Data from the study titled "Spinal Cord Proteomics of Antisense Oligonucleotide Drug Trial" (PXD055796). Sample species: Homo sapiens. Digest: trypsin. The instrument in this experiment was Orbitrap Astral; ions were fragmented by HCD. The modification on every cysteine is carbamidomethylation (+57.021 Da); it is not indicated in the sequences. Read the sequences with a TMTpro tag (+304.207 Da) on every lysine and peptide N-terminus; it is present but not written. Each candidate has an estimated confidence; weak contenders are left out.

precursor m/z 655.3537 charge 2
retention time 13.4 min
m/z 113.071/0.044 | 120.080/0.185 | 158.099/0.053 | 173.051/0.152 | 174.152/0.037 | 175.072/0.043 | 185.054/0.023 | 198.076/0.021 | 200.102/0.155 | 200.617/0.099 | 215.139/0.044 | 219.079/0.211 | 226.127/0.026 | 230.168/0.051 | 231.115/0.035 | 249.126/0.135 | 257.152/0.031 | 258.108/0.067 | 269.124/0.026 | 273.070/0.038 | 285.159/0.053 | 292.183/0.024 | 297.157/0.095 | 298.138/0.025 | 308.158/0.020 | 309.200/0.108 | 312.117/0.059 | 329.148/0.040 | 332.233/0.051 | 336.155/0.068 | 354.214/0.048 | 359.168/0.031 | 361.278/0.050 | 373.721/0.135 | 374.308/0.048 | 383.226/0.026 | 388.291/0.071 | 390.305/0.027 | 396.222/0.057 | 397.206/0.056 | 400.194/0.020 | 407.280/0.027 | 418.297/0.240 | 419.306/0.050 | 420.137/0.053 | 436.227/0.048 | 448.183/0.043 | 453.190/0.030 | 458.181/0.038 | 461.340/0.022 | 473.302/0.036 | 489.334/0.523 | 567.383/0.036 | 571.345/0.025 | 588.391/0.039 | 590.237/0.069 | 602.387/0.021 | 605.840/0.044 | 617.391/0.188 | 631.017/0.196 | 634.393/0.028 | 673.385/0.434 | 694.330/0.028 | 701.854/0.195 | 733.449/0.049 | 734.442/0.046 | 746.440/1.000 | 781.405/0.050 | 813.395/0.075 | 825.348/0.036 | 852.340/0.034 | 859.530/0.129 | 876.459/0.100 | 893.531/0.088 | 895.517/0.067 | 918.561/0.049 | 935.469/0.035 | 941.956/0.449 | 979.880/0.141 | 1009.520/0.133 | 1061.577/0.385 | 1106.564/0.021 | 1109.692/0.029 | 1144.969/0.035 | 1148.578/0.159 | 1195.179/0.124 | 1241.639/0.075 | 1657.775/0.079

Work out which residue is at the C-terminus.
It is valine (V).

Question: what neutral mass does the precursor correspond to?
The value is 1308.693 Da, the product of (m/z − 1.00728) and 2.

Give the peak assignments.
y2 (249.126) | b1 (418.297) | b2 (489.334) | b3 (617.391) | b4 (746.440) | b7 (1061.577) | y2-H2O (231.115) | a1 (390.305) | a2 (461.340)

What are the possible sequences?
LAQELSDMV
Confidence: high

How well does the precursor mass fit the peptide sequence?
By calculation the m/z is 655.3533, which means an error of +0.7 ppm.

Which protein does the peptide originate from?
1-phosphatidylinositol 4,5-bisphosphate phosphodiesterase delta-1 (PLCD1, P51178), residues 488 to 496.

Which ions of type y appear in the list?
y2.